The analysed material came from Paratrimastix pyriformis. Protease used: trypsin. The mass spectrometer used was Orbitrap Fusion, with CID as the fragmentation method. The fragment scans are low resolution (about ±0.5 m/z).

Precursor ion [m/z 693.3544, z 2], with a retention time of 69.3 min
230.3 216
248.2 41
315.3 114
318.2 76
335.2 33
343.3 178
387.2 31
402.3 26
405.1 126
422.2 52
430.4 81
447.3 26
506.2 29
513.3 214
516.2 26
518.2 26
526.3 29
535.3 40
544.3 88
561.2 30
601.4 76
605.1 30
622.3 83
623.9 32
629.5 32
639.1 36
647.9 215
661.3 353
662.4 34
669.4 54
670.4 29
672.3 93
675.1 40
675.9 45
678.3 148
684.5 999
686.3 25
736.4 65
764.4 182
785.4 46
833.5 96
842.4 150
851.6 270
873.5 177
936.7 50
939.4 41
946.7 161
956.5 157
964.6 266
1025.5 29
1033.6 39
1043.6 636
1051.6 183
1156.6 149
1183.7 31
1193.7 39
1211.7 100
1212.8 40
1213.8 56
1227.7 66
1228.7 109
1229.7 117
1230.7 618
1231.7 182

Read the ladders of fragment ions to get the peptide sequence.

The precursor ion (m/z 693.3544, charge 2+) has a neutral mass of 1384.694 Da.

Beginning at water plus a proton (19.018), read the y ions from the C-terminus:
y2 335.2: +316.2 = possibly C(+57.02) + R (order not shown)
y3 422.2: +87.0 = S
y4 535.3: +113.1 = L/I
y5 622.3: +87.0 = S
y6 785.4: +163.1 = Y
y7 842.4: +57.0 = G
y8 956.5: +114.1 = N
y9 1043.6: +87.1 = S
What is left from the last y ion to MH+: 342.1 = L/I with the terminal +229.16

b ions, from the N-terminus, starting at a proton (1.007):
b1 343.3: +342.3 = L/I with the terminal +229.16
b2 430.4: +87.1 = S
b3 544.3: +113.9 = N
b4 601.4: +57.1 = G
b5 764.4: +163.0 = Y
b6 851.6: +87.2 = S
b7 964.6: +113.0 = L/I
b8 1051.6: +87.0 = S
b9 1211.7: +160.1 = C(+57.02)
The last b ion falls 156.0 short of MH+ minus water, which corresponds to R

The peptide that matches is [+229.1629]-LSNGYSISC[+57.0215]R, with a calculated mass of 1384.697 Da. These steps cannot tell L from I.

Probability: 99%
Peak annotations:
m/z 315.3: a1
m/z 318.2: y2-NH3
m/z 335.2: y2
m/z 343.3: b1
m/z 402.3: a2
m/z 405.1: y3-NH3
m/z 422.2: y3
m/z 430.4: b2
m/z 513.3: y9-H2O²⁺
m/z 526.3: b3-H2O
m/z 535.3: y4
m/z 544.3: b3
m/z 601.4: b4
m/z 622.3: y5
m/z 684.5: prec-H2O²⁺
m/z 736.4: a5
m/z 764.4: b5
m/z 785.4: y6
m/z 833.5: b6-H2O
m/z 842.4: y7
m/z 851.6: b6
m/z 939.4: y8-NH3
m/z 956.5: y8
m/z 964.6: b7
m/z 1025.5: y9-H2O
m/z 1033.6: b8-H2O
m/z 1043.6: y9
m/z 1051.6: b8
m/z 1183.7: a9
m/z 1193.7: b9-H2O
m/z 1211.7: b9
m/z 1212.8: b9 isotope